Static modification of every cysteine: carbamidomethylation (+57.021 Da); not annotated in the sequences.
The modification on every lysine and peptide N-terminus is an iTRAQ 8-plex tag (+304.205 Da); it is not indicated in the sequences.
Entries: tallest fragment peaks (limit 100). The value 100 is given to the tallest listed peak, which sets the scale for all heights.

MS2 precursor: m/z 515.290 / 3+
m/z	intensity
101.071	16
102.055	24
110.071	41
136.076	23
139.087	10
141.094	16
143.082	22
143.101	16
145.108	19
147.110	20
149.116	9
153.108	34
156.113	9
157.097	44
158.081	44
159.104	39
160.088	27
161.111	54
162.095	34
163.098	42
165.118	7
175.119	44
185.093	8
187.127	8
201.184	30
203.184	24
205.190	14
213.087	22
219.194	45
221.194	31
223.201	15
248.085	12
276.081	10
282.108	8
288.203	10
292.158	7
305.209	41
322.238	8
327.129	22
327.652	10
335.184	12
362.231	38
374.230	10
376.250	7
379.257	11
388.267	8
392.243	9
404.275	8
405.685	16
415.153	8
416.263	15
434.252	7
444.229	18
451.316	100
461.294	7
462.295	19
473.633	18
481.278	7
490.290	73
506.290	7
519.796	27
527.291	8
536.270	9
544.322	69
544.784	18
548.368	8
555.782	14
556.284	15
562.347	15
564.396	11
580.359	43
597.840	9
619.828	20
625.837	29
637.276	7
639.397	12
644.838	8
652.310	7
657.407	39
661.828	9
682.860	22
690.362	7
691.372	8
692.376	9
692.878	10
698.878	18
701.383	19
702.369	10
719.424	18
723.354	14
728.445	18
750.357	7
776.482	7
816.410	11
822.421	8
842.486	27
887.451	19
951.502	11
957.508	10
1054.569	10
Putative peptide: GQPDNAIQQLR
How sure: secure
Chemical formula: C58[13C]7H110N21[15N]O21
Monoisotopic mass: 1542.8421 Da
Intensity explained: 23%
Bonds covered: 10 of 10
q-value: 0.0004
Species: Phaeodactylum tricornutum
Residues the ladder does not order: none
Identified fragments: immonium Q at 101.07, y1 at 175.12, y2 at 288.20, internal-PDN at 327.13, b1 at 362.23, y3 at 416.26, a2 at 462.30, b2 at 490.29, y4-NH3 at 527.29, y4 at 544.32, y5 at 657.41, b4 at 702.37, y6 at 728.45, b5 at 816.41, y7 at 842.49, b6 at 887.45, y8 at 957.51, y9 at 1054.57

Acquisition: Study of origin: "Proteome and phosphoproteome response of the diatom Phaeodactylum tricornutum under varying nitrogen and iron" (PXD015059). Sample organism: Phaeodactylum tricornutum. Conditions of this sample: material: cells. The protein sample was treated with trypsin for digestion. Spectra from LTQ Orbitrap Velos.